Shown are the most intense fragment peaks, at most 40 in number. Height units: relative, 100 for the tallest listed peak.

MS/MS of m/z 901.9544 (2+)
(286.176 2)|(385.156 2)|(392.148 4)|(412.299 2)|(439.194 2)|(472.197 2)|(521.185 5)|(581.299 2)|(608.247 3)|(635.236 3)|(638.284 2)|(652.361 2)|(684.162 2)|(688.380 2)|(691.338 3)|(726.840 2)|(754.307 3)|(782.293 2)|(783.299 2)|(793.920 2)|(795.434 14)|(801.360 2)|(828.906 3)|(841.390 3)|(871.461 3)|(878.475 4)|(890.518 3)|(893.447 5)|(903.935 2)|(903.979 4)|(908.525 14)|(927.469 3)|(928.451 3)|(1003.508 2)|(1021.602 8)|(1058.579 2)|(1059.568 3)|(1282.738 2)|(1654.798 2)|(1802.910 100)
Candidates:
* FEDENFILK[hydroxyisobutyryl]HTGPGI | 0.90
Mods: hydroxyisobutyrylation on K9 | Elemental formula: C83H123N19O26 | Precursor mass error: +3.1 ppm | Bond coverage: 8 of 14 | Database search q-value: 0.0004 | Protein match: Peptidyl-prolyl cis-trans isomerase A (Ppia, P17742) | Position in protein: 83-97 | Observed mass: 1801.894 Da | Specificity: one end was not made by the enzyme | Order taken from the database: F1-D3, H10-G12, P13-I15
Annotation: 286.176 [y3], 392.148 [b3], 521.185 [b4], 581.299 [y6], 635.236 [b5], 754.307 [a6], 782.293 [b6], 783.299 [b6 13C], 795.434 [y7], 890.518 [y8-H2O], 893.447 [p-NH3²⁺], 908.525 [y8], 1021.602 [y9], 1282.738 [y11], 1654.798 [b14-NH3]

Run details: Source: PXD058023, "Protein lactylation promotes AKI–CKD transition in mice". The biological material was derived from Mus musculus. Experimental condition: material: kidney. Peptides were produced with trypsin as the protease. The measurements were made on timsTOF Pro. Processing: isotope clusters collapsed and converted to charge 1; other peaks left as measured.